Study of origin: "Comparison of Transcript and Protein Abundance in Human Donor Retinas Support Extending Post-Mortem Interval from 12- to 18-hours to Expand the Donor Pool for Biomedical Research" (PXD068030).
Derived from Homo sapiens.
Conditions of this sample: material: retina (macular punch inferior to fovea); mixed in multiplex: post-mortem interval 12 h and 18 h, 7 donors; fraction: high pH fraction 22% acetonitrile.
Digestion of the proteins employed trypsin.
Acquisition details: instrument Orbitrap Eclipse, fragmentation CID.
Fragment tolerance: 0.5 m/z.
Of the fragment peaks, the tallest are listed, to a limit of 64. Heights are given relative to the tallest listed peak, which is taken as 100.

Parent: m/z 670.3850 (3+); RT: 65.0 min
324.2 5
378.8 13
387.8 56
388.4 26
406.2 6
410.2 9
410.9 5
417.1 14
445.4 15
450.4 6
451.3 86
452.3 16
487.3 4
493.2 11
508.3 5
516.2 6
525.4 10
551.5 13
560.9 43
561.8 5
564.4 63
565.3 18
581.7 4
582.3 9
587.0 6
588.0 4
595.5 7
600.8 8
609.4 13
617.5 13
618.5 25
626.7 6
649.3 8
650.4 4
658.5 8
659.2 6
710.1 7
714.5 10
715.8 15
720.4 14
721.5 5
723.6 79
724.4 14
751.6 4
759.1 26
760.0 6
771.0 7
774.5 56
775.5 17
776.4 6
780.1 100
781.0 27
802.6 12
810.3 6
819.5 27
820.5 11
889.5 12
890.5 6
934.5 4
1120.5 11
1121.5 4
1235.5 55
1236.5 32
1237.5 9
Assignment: (+304.21)-SGSLAVDN(+0.98)ADPILK(+304.21) (95%)
Mods: a TMTpro tag on the N-terminus, deamidation on N8 and a TMTpro tag on K14
Theoretical neutral mass: 2008.1338 Da
Intensity explained: 73%
Bonds covered: 9 of 13
Source protein: Glycogen debranching enzyme (AGL, P35573)
Protein positions: 876-889
Observed mass: 2008.133 Da
Order not fixed by the main ion series: S1-L4, P11-I12
Peak assignments:
y4++ 387.8
b6++ 410.2
y5++ 445.4
y1 451.3
y1 iso1 452.3
a3 508.3
b8-H2O++ 516.2
b8++ 525.4
b9++ 560.9
y2 564.4
y2 iso1 565.3
b10-H2O++ 609.4
b10++ 618.5
b4 649.3
b4 iso1 650.4
b12-H2O++ 714.5
b5 720.4
b5 iso1 721.5
b12++ 723.6
b13-H2O++ 771.0
y4 774.5
y4 iso1 775.5
b13++ 780.1
b6 819.5
b6 iso1 820.5
y5 889.5
y5 iso1 890.5
b7 934.5
b9 1120.5
b9 iso1 1121.5
b10 1235.5
b10 iso1 1236.5